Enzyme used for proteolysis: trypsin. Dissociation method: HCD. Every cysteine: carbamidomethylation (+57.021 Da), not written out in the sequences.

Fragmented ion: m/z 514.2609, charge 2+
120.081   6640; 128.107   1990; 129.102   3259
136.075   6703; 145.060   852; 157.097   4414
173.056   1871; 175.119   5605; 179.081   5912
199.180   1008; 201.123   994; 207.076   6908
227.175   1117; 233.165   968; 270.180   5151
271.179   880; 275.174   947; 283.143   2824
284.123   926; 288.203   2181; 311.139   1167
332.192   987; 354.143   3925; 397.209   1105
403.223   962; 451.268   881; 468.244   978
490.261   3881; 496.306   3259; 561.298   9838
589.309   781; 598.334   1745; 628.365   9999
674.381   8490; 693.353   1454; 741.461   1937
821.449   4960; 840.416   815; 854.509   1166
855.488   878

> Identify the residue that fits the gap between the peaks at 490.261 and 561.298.
Spacing 71.037 -> alanine (A), residue mass 71.037.

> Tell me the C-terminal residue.
The residue is arginine (R).

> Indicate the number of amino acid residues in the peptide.
It has 8 residues.

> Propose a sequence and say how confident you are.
{"(carb)-YFLASLDR": 0.98}

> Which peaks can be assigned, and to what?
y1	175.12
y4	490.26
y5	561.30
y6	674.38
y7	821.45
b1	207.08
b2	354.14
a1	179.08
internal SL	201.12
immonium F	120.08
immonium Y	136.08

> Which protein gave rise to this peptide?
RNA polymerase-associated protein CTR9 homolog (CTR9, Q6PD62), residues 473 to 480.